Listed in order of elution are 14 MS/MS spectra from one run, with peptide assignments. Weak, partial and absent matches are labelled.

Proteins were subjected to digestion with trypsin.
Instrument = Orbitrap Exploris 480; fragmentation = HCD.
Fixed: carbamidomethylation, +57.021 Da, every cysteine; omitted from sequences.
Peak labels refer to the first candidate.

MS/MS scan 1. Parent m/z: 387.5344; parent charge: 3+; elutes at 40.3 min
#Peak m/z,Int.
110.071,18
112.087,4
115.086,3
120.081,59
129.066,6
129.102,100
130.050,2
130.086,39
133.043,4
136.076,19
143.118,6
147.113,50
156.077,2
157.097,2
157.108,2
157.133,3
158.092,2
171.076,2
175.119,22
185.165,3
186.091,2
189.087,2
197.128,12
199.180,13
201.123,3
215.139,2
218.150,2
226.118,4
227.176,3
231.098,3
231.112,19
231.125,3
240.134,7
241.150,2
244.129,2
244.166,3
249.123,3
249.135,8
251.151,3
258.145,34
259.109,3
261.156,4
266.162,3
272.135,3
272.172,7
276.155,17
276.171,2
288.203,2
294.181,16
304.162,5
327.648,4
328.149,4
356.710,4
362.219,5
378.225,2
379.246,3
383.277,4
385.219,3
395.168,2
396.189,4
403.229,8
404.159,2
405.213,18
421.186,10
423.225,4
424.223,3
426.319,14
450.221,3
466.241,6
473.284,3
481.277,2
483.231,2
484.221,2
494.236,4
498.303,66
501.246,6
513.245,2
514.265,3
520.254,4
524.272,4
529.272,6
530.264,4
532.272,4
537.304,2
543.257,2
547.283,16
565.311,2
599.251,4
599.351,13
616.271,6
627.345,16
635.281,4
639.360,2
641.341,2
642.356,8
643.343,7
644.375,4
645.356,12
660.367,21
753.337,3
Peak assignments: 147.113: y1 +K, 261.156: y2 +N, 421.186: y3 +C, 520.254: y4 +V, 635.281: y5 +D, 266.162: b2 +KH, 379.246: b3 +I, 641.341: b5 +FD, 129.102: y1-18, 130.086: y1-17, 244.129: y2-17, 404.159: y3-17, 249.135: b2-17, 362.219: b3-17, 513.245: int HIFD, 110.071: Imm-H, 120.081: Imm-F, 133.043: Imm-C(cam)
Putative peptide: KHIFDVCNK 98%
Chemical formula: C51H81N15O14S; Theoretical neutral mass: 1159.5808 Da; Neutral mass: 1159.581 Da; Stretches of unproven order: K1-H2
Probably mixed in: EFKNDTEFK (3+, m/z 386.52): 294.181: y2, 405.213: b3, 423.225: y3, 524.272: y4, 753.337: y6

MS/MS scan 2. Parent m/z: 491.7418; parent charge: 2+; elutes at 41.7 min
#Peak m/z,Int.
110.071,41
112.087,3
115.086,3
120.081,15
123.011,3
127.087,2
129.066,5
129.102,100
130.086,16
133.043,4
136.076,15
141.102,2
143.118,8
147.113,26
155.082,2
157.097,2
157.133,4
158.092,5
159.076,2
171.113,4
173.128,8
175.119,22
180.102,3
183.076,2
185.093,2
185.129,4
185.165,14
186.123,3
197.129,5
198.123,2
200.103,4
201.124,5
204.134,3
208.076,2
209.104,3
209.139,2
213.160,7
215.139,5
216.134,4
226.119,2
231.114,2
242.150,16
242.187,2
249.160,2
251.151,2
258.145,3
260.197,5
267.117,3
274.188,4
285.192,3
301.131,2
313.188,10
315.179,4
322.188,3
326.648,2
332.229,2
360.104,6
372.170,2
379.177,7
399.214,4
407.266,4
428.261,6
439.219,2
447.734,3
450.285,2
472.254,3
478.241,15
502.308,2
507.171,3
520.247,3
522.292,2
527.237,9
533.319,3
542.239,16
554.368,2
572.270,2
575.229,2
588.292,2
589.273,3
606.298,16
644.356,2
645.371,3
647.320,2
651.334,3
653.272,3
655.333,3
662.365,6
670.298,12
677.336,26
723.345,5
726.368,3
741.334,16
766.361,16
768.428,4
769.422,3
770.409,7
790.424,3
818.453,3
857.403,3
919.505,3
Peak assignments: 175.119: y1 +R, 379.177: y3 +GM[+15.9949], 542.239: y4 +Y, 670.298: y5 +Q, 741.334: y6 +A, 129.066: b2 +AG, 242.150: b3 +L, 313.188: b4 +A, 158.092: y1-17, 315.179: y3-64, 478.241: y4-64, 606.298: y5-64, 653.272: y5-17, 677.336: y6-64, 790.424: y7-64, 285.192: a4, 112.087: Imm-R-17, 136.076: Imm-Y
Putative peptide: AGLAQYGM[+15.9949]R 85% / something else 15%
Chemical formula: C41H67N13O13S; Theoretical neutral mass: 981.4702 Da; Neutral mass: 981.469 Da; Stretches of unproven order: A1-G2, G7-M8

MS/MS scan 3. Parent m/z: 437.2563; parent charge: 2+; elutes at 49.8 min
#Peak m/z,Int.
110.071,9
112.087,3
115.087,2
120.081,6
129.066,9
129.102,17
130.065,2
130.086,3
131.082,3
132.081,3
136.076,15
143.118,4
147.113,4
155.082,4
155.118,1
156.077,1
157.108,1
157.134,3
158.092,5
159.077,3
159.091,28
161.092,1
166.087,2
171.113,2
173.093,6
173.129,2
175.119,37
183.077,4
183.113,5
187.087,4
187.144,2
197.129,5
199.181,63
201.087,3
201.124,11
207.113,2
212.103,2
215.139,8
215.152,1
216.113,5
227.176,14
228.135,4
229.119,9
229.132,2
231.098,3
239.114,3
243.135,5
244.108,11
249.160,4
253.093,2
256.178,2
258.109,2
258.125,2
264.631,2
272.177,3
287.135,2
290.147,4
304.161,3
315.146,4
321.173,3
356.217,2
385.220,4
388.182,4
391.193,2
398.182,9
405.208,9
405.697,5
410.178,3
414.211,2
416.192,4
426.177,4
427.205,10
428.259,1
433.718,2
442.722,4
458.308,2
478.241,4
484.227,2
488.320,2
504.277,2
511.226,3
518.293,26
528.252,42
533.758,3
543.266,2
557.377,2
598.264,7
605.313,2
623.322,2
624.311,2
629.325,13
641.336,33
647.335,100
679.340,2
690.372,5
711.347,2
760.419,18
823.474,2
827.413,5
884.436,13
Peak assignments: 175.119: y1 +R, 304.161: y2 +E, 405.208: y3 +T, 518.293: y4 +I, 647.335: y5 +E, 760.419: y6 +I, 227.176: b2 +LI, 356.217: b3 +E, 157.108: y1-18, 158.092: y1-17, 287.135: y2-17, 388.182: y3-17, 629.325: y5-18, 199.181: a2, 187.144: int IT-28, 197.129: int IT-18, 215.139: int IT, 231.098: int TE, 243.135: int IE, 112.087: Imm-R-17
Putative peptide: LIEITER 95%
Chemical formula: C38H68N10O13; Theoretical neutral mass: 872.4967 Da; Neutral mass: 872.498 Da; Stretches of unproven order: none
Probably mixed in: GAVEAGWITHDR (3+, m/z 437.89): 129.066: b2, 228.135: b3, 290.147: y2, 427.205: y3, 528.252: y4, 641.336: y5, 827.413: y6, 884.436: y7

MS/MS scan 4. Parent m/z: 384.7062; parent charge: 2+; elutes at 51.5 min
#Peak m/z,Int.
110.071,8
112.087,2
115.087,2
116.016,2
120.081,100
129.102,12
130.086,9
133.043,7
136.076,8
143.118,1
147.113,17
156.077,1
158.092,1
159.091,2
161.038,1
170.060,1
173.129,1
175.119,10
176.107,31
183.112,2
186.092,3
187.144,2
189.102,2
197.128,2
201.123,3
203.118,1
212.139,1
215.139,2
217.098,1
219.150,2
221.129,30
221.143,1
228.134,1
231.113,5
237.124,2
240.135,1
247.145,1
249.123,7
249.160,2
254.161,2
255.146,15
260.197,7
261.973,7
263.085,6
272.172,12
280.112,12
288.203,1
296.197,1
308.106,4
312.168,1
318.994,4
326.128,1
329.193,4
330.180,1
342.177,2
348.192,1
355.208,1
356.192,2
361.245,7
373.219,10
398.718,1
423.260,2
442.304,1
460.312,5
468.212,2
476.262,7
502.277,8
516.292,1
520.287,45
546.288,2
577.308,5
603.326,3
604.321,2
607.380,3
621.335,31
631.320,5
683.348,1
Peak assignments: no ion series assigned
Putative peptide: unassigned
Neutral mass: 767.398 Da

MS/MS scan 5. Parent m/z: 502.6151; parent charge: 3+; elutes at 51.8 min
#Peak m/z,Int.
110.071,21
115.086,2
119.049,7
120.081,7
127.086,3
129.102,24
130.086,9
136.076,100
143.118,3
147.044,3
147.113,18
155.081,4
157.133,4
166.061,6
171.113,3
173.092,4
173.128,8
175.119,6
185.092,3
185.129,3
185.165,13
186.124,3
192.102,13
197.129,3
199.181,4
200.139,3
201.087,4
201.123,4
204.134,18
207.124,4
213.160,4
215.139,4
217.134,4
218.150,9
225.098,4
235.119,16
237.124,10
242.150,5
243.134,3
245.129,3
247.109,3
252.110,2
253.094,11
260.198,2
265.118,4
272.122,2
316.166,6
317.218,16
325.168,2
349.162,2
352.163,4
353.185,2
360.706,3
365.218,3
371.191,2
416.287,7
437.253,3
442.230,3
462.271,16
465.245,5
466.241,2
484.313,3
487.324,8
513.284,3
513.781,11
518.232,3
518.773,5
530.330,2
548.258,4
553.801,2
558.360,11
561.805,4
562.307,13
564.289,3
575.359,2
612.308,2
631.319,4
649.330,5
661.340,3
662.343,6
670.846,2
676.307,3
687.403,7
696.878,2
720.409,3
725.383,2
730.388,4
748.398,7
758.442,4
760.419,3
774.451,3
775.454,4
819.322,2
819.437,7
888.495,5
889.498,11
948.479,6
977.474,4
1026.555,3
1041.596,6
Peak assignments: no ion series assigned
Putative peptide: no peptide assigned
Neutral mass: 1504.823 Da
Some peaks fit a peptide that may have been co-isolated: YTDPHNAQLPFAK (3+, m/z 501.25): 147.113: y1, 218.150: y2, 265.118: b2, 365.218: y3, 462.271: y4, 575.359: y5, 774.451: y7, 888.495: y8

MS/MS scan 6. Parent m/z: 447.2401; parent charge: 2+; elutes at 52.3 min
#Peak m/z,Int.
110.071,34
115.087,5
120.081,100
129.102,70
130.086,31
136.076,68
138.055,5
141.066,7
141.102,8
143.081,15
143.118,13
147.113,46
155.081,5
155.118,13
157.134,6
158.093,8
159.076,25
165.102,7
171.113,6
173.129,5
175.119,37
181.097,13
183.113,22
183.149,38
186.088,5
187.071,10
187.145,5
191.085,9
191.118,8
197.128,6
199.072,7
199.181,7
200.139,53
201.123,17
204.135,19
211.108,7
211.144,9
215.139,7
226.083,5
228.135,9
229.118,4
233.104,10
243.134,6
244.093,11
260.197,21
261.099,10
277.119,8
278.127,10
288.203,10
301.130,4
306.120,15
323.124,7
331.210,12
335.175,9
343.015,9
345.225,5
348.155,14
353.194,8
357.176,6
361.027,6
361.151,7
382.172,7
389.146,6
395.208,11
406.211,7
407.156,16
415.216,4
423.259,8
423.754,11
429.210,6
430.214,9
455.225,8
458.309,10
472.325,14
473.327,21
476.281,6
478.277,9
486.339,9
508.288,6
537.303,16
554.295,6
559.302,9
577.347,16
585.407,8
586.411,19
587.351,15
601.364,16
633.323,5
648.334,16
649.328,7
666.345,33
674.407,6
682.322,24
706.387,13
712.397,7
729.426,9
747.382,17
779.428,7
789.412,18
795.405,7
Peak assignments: 147.113: y1 +K, 260.197: y2 +L, 423.259: y3 +Y, 537.303: y4 +N, 666.345: y5 +E, 779.428: y6 +L, 228.135: b2 +NL, 357.176: b3 +E, 129.102: y1-18, 130.086: y1-17, 648.334: y5-18, 211.108: b2-17, 200.139: a2, 389.146: int ENY-18, 407.156: int ENY, 136.076: Imm-Y
Putative peptide: NLENYLK 95%
Chemical formula: C40H64N10O13; Theoretical neutral mass: 892.4654 Da; Neutral mass: 892.466 Da; Stretches of unproven order: none

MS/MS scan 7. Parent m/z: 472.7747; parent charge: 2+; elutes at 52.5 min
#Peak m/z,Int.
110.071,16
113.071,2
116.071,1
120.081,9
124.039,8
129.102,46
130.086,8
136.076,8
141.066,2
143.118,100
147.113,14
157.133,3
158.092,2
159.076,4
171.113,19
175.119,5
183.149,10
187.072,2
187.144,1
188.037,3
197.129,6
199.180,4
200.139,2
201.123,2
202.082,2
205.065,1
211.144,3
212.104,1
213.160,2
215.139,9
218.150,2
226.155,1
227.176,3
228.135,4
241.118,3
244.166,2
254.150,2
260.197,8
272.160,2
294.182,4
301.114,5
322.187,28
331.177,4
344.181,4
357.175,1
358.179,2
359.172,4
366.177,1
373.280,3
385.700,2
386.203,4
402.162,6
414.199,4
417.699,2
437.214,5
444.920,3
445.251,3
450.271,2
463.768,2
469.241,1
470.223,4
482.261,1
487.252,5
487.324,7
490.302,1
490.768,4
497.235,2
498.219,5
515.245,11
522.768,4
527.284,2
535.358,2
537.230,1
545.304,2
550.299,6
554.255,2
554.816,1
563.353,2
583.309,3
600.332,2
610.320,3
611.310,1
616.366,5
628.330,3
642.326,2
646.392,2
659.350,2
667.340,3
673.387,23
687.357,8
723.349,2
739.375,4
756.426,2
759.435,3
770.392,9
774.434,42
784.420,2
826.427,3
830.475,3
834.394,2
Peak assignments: 147.113: y1 +K, 260.197: y2 +L, 373.280: y3 +L, 487.324: y4 +N, 244.166: y4^2+, 616.366: y5 +E, 673.387: y6 +G, 774.434: y7 +T, 171.113: b2 +GI, 272.160: b3 +T, 129.102: y1-18, 130.086: y1-17, 756.426: y7-18, 254.150: b3-18, 554.255: b6-18, 667.340: b7-18, 143.118: a2, 463.768: prec-18^2+, 141.066: int TG-18, 159.076: int TG, 187.072: int GE, 187.144: int IT-28, 197.129: int IT-18, 199.180: int LL-28, 200.139: int NL-28, 215.139: int IT, 227.176: int LL, 228.135: int NL, 301.114: int GEN, 357.175: int ENL, 402.162: int TGEN, 414.199: int GENL
Putative peptide: GITGENLLK 98%
Chemical formula: C41H73N11O14; Theoretical neutral mass: 943.5338 Da; Neutral mass: 943.535 Da; Stretches of unproven order: G1-I2

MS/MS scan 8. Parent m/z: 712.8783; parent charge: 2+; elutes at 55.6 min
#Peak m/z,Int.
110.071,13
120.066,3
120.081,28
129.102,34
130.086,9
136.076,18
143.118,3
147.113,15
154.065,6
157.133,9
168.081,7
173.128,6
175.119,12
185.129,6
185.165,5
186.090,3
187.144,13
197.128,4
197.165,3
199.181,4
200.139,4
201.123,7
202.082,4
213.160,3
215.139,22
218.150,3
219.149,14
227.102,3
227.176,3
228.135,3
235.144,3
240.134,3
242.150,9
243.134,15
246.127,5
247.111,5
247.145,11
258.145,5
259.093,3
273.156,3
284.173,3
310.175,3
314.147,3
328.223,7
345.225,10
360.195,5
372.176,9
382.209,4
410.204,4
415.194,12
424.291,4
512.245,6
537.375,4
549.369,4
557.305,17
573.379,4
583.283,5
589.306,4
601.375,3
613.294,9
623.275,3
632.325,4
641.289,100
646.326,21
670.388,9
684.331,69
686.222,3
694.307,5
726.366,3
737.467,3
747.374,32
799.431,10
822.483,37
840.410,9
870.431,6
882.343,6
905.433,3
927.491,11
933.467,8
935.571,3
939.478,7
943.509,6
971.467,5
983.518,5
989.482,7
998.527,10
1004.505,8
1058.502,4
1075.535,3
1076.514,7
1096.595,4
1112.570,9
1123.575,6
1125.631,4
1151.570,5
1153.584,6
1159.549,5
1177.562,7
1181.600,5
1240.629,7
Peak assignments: no ion series assigned
Putative peptide: unassigned
Neutral mass: 1423.742 Da

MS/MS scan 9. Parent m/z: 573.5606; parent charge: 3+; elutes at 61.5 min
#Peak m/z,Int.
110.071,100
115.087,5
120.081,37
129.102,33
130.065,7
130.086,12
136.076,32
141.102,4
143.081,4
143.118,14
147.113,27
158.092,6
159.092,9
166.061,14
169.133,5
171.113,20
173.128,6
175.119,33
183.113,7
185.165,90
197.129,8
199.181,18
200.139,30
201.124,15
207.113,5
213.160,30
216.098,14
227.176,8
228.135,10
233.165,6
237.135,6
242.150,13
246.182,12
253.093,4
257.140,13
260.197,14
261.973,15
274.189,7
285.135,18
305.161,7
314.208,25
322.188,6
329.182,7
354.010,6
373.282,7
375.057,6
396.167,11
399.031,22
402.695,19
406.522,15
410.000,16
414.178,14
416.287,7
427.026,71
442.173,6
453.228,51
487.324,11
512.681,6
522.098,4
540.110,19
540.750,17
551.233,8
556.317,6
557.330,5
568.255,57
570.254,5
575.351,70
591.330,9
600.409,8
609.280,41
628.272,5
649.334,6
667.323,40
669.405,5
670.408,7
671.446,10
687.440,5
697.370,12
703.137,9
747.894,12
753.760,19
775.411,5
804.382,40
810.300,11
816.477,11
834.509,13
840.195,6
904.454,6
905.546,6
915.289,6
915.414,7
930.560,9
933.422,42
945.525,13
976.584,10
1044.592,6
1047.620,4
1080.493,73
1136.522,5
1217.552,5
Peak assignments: no ion series assigned
Putative peptide: none found
Neutral mass: 1717.660 Da
Some peaks fit a peptide that may have been co-isolated: VAAAYAIAGIVK (2+, m/z 573.85): 147.113: y1, 171.113: b2, 242.150: b3, 246.182: y2, 416.287: y4, 487.324: y5, 600.409: y6, 671.446: y7, 834.509: y8, 905.546: y9, 976.584: y10, 1047.620: y11

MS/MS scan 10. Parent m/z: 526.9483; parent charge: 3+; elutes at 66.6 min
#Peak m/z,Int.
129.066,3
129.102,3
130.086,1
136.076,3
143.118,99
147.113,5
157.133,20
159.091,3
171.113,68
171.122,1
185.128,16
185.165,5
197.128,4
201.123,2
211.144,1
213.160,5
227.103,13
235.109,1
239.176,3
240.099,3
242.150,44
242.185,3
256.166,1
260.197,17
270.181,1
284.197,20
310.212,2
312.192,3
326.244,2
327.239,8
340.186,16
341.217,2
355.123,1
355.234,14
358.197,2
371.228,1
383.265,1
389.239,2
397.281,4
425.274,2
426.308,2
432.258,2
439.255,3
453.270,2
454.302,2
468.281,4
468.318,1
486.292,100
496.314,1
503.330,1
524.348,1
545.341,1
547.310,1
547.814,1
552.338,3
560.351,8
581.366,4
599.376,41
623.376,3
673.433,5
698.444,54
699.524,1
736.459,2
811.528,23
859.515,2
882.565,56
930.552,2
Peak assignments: 147.113: y1 +K, 503.330: y4 +SLR, 560.351: y5 +G, 673.433: y6 +I, 859.515: y7 +W, 930.552: y8 +A, 547.310: y9^2+ +Y, 129.102: y1-18, 130.086: y1-17, 240.099: b2-18, 355.123: b3-18, 136.076: Imm-Y, 159.091: Imm-W, 547.814: y9^2+ iso1
Putative peptide: EQDIYAWIGSLRK 90%
Chemical formula: C72H111N19O21; Theoretical neutral mass: 1577.8202 Da; Neutral mass: 1577.823 Da; Stretches of unproven order: E1-I4, S10-R12
Probably mixed in: AVALVLPELK (2+, m/z 526.84): 171.113: b2, 242.150: b3, 260.197: y2, 355.234: b4, 389.239: y3, 454.302: b5, 486.292: y4, 599.376: y5, 698.444: y6, 811.528: y7, 882.565: y8

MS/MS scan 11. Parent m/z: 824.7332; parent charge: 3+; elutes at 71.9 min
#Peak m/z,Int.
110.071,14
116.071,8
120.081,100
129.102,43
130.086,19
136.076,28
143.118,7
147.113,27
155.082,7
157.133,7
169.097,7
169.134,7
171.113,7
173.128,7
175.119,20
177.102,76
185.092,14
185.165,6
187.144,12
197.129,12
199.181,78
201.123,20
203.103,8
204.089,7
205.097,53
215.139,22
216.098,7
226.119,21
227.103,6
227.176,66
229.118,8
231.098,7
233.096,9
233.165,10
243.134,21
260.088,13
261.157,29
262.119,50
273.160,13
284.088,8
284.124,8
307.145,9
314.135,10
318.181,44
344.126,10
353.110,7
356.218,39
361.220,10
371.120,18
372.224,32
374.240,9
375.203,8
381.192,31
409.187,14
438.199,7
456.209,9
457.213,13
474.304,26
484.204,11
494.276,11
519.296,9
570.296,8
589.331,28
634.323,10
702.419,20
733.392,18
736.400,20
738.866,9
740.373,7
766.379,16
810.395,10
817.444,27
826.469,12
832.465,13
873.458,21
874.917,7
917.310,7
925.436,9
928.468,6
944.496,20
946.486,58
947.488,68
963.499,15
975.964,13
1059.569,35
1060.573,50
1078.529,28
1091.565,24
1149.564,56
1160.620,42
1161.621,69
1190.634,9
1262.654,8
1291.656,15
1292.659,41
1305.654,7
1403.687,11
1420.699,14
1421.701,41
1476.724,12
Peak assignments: no ion series assigned
Putative peptide: none found
Neutral mass: 2471.178 Da

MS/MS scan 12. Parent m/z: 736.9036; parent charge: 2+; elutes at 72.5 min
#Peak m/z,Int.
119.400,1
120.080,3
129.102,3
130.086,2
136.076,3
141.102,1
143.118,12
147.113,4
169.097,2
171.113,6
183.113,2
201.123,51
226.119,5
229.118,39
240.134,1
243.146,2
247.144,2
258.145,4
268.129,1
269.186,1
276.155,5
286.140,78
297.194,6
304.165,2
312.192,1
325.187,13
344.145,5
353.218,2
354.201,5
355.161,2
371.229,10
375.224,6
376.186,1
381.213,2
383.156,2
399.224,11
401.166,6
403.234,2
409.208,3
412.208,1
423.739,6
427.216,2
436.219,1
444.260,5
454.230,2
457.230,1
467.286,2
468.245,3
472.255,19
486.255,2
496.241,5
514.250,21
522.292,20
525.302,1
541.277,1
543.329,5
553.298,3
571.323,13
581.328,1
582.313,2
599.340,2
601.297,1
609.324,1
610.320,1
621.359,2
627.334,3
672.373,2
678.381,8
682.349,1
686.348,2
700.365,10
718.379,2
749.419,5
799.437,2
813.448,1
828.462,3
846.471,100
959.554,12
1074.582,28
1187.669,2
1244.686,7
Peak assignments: 147.113: y1 +K, 846.471: y7, 423.739: y7^2+, 959.554: y8 +L, 1244.686: y11 +DLG, 229.118: b2 +DL, 344.145: b3 +D, 457.230: b4 +L, 514.250: b5 +G, 627.334: b6 +L, 129.102: y1-18, 130.086: y1-17, 828.462: y7-18, 496.241: b5-18, 609.324: b6-18, 201.123: a2, 486.255: a5, 599.340: a6, 143.118: int LG-28, 171.113: int LG, 243.146: int NK, 286.140: int DLG, 399.224: int LDLG
Putative peptide: DLDLGLENKLNTK 55% / something else 45%
Neutral mass: 1471.793 Da

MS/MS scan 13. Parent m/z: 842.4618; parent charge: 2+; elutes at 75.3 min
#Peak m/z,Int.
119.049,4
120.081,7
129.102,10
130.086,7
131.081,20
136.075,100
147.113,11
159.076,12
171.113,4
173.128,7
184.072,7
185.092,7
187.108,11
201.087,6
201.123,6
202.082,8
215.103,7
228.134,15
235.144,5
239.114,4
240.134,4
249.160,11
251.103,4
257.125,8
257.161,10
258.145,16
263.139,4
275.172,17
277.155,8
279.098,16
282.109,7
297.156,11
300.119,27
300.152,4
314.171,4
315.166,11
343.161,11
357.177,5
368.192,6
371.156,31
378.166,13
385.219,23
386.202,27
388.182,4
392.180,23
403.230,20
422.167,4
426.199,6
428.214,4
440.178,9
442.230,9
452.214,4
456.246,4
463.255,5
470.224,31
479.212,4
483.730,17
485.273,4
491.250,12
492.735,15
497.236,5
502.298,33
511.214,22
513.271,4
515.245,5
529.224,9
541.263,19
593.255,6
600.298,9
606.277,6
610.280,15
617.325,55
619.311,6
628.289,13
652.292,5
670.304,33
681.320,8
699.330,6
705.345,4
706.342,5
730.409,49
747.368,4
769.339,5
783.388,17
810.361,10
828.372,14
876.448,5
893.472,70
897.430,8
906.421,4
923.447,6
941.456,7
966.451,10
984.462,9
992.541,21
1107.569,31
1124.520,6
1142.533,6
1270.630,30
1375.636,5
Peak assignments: no ion series assigned
Putative peptide: no confident match
Neutral mass: 1682.909 Da

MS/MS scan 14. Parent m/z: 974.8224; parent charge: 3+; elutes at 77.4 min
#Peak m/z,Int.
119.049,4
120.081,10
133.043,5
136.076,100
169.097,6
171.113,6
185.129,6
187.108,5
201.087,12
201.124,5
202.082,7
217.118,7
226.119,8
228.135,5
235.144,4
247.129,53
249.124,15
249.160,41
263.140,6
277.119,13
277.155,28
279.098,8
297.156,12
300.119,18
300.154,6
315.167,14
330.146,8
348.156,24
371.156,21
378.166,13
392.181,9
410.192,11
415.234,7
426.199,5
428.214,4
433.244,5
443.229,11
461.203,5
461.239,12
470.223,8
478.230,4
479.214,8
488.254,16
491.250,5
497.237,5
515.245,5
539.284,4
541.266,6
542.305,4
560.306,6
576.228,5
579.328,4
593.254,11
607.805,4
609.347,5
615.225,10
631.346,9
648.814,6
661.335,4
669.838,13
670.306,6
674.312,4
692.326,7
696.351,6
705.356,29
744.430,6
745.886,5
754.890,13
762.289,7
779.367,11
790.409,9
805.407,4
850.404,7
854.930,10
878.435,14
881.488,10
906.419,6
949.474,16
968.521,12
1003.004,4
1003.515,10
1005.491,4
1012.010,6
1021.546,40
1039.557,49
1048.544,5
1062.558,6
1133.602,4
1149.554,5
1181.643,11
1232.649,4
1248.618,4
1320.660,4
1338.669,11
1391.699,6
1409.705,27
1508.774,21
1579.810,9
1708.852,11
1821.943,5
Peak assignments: no ion series assigned
Putative peptide: no peptide assigned
Neutral mass: 2921.445 Da